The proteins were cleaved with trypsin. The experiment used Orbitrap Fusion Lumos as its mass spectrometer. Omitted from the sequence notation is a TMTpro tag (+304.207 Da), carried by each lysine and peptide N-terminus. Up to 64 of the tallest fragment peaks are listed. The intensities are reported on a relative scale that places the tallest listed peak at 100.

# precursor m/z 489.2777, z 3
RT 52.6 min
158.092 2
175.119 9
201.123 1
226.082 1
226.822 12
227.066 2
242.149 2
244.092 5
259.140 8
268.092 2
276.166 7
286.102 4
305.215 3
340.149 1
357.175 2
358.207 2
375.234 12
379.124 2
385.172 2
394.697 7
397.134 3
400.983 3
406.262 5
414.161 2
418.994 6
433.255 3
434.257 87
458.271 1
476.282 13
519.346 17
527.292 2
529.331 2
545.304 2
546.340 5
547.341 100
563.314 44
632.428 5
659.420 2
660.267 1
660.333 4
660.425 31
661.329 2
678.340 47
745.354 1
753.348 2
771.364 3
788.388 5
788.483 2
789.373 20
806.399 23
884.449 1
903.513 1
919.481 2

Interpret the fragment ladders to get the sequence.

Given a precursor m/z of 489.2777 and a charge of 3+, the neutral mass equals 1464.811 Da.

y series, read from the C-terminus, beginning at water plus a proton (19.018):
y1 175.119: +156.101 = R
y2 276.166: +101.047 = T
y3 375.234: +99.068 = V
y4 476.282: +101.048 = T
y5 563.314: +87.032 = S
y6 678.340: +115.026 = D
y7 806.399: +128.059 = Q
y8 919.481: +113.082 = L/I
Beyond the last y ion, up to the whole peptide (MH+): 546.34 = perhaps E + L/I, after taking off the terminal +304.21 (order unknown)

b ions: N-terminus first, starting mass one proton (1.007):
b1 434.257: +433.250 = E with the terminal +304.21
b2 547.341: +113.084 = L/I
b3 660.425: +113.084 = L/I
b4 788.483: +128.058 = Q
b5 903.513: +115.030 = D

Matched to EILQDSTVTR, 1464.811 Da calc. Caveat: nothing in these steps tells L from I.

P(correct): 99%
Peak labels:
* 158.092 = y1-NH3+
* 175.119 = y1+
* 201.123 = int TV
* 242.149 = int LQ
* 244.092 = int QD
* 259.140 = y2-NH3+
* 276.166 = y2+
* 305.215 = tag ion
* 357.175 = int LQD
* 358.207 = y3-NH3+
* 375.234 = y3+
* 394.697 = y7-H2O++
* 406.262 = a1+
* 434.257 = b1+
* 458.271 = y4-H2O+
* 476.282 = y4+
* 519.346 = a2+
* 529.331 = b2-H2O+
* 545.304 = y5-H2O+
* 547.341 = b2+
* 563.314 = y5+
* 632.428 = a3+
* 660.333 = y6-H2O+
* 660.425 = b3+
* 678.340 = y6+
* 788.388 = y7-H2O+
* 788.483 = b4+
* 789.373 = y7-NH3+
* 806.399 = y7+
* 903.513 = b5+
* 919.481 = y8+